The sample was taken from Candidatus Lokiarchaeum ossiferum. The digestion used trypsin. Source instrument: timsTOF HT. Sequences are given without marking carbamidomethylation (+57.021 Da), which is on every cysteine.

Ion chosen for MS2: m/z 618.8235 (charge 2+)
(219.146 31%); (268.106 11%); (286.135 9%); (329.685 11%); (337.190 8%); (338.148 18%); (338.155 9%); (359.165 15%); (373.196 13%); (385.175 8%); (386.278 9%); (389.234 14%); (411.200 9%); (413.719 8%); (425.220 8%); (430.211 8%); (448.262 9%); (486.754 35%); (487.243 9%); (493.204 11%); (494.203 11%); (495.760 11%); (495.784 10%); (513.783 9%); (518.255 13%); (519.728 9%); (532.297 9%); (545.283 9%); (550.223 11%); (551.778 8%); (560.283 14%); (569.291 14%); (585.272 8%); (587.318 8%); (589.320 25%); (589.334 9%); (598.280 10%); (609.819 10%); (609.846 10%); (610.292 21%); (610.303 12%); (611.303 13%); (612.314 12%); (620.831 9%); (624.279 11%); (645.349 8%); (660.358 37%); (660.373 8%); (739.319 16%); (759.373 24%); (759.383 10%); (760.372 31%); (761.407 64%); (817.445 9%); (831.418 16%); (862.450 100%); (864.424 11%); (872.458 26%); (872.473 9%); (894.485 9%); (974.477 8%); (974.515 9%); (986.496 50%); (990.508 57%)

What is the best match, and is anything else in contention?
VFQTTAAEIEK
Conf.: 0.99
Also possible: none found

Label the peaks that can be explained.
219.146: a2
389.234: y3
486.754: y9-H2O++
487.243: y9-NH3++
495.760: y9++
560.283: y10-H2O++
569.291: y10++
589.320: y5
609.819: p-H2O++
660.358: y6
761.407: y7
862.450: y8
990.508: y9

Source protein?
Metallohydrolase (NEF87_002243, A0ABY6HR24), residues 303 to 313.

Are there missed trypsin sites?
None.

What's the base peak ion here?
The ion observed at m/z 862.450 is y8. It represents the last 8 residues (TTAAEIEK), charge 1+.

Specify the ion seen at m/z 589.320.
m/z 589.320 is identified as y5, representing the last 5 residues (AEIEK), charge 1+.